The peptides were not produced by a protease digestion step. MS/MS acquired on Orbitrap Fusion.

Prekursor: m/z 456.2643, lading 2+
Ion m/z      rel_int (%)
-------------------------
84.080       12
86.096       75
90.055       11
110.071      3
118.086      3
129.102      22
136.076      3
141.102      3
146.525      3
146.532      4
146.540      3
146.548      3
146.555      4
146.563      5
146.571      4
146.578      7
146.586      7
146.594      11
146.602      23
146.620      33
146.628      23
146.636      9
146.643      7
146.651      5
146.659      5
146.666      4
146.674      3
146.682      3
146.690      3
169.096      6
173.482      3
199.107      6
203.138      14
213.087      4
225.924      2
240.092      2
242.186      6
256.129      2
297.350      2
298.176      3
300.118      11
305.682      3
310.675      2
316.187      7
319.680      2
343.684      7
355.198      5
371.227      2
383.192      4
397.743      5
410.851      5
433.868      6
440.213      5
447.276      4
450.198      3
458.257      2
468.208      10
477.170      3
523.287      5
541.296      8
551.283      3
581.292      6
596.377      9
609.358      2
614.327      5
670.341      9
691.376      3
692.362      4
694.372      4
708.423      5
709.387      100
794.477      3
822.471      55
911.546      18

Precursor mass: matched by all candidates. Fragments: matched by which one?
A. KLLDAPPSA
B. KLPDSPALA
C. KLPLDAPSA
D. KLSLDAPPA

It's B: KLPDSPALA.

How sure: 0.99
Peak annotations: [(84.080, "immonium K-NH3"), (86.096, "immonium L/I"), (90.055, "y1"), (141.102, "int PA-CO"), (169.096, "int PA"), (203.138, "y2"), (213.087, "int PD"), (242.186, "b2"), (256.129, "int SPA"), (300.118, "int PDS"), (310.675, "b6-H2O++"), (319.680, "b6++"), (355.198, "b7++"), (371.227, "y4"), (458.257, "y5"), (468.208, "int PDSPA"), (523.287, "b5-H2O"), (541.296, "b5"), (581.292, "int PDSPAL"), (670.341, "y7"), (691.376, "b7-H2O"), (692.362, "b7-NH3"), (709.387, "b7"), (794.477, "a8"), (822.471, "b8")]